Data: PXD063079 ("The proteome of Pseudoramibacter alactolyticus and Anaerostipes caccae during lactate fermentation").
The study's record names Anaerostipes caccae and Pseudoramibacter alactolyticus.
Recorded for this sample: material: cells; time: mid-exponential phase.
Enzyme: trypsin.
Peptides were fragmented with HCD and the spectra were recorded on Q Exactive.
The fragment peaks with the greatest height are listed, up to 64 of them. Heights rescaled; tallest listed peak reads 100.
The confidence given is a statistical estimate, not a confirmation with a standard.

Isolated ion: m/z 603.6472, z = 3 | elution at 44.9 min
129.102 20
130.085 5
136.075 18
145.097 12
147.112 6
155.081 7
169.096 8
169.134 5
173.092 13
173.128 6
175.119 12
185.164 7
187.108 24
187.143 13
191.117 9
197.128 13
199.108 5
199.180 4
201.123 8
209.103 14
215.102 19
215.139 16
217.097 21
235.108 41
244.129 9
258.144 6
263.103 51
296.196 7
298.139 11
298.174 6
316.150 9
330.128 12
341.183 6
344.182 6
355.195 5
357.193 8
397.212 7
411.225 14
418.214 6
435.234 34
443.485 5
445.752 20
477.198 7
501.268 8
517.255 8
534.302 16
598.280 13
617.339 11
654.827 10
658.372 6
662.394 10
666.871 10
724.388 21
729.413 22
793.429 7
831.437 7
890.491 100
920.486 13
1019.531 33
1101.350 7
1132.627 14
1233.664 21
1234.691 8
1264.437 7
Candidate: FDVDVTLEPMKVPYR
Estimated probability: 99%
Precursor error: +1.1 ppm
Matched intensity: 67%
Protein match: Elongation factor G (fusA, E6MJ20)
Protein positions: 464-478
Order not shown by the fragments: P13-Y14
Annotated peaks: imm Y 136.075, internal VP-28 169.134, internal VT-28 173.128, y1 175.119, internal DV-28 187.108, internal TL-28 187.143, internal VP 197.128, internal VT 201.123, internal DV 215.102, internal TL 215.139, a2 235.108, b2 263.103, internal DVT-18 298.139, internal DVT 316.150, internal DVD 330.128, internal TLE 344.182, internal PMK 357.193, y3-17 418.214, y3 435.234, y7^2 445.752, b4 477.198, y8-18^2 501.268, y4 534.302, y10^2 617.339, y5 662.394, y11^2 666.871, y12^2 724.388, y6 793.429, y14^2 831.437, y7 890.491, y8 1019.531, y9 1132.627, y10 1233.664